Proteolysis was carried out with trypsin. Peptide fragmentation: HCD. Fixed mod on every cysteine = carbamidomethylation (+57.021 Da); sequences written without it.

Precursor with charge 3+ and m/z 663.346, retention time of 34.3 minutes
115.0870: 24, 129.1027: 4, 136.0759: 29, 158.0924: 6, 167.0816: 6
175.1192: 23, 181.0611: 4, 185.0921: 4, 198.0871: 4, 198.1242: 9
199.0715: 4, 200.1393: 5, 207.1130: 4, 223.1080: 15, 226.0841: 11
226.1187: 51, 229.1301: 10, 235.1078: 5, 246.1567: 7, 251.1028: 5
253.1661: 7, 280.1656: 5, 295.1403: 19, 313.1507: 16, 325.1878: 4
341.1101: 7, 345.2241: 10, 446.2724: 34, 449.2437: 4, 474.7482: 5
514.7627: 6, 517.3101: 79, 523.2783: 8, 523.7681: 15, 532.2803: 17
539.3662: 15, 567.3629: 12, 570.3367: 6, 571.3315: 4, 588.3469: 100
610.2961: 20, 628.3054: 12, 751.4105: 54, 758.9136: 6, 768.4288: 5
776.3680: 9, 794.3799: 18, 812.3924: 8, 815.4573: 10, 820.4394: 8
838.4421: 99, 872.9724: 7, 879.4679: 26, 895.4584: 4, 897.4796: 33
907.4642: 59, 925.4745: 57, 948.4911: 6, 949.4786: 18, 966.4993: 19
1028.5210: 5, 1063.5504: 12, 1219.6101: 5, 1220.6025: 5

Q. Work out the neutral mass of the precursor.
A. Result 1987.016 Da; calc: (m/z − 1.00728) × 3.

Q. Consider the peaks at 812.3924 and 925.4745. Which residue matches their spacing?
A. With a residue mass of 113.0841, leucine or isoleucine (L/I) matches the gap of 113.0821.

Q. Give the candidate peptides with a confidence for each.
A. ENDLRPSLPQSYAATVAR
Estimated confidence: very strong

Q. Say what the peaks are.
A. 175.1192 y1, 246.1567 y2, 345.2241 y3, 446.2724 y4, 517.3101 y5, 588.3469 y6, 751.4105 y7, 838.4421 y8, 966.4993 y9, 1063.5504 y10, 532.2803 y10++, 758.9136 y14++, 815.4573 y15++, 872.9724 y16++, 628.3054 b5, 812.3924 b7, 925.4745 b8, 907.4642 b17++, 158.0924 y1-NH3, 229.1301 y2-NH3, 570.3367 y6-H2O, 820.4394 y8-H2O, 948.4911 y9-H2O, 949.4786 y9-NH3, 474.7482 y9-H2O++, 523.2783 y10-H2O++, 523.7681 y10-NH3++, 226.0841 b2-H2O, 341.1101 b3-H2O, 610.2961 b5-H2O, 794.3799 b7-H2O, 1219.6101 b11-H2O, 1220.6025 b11-NH3, 897.4796 a8, 167.0816 int PS-H2O, 185.0921 int PS, 198.1242 int PQ-CO, 207.1130 int YA-CO, 223.1080 int SY-CO, 226.1187 int PQ, 235.1078 int YA, 251.1028 int SY, 295.1403 int PQS-H2O, 313.1507 int PQS, 136.0759 imm(Y)

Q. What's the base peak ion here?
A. You are looking at y6 at m/z 588.3469, which corresponds to the last 6 residues (AATVAR), charge 1+.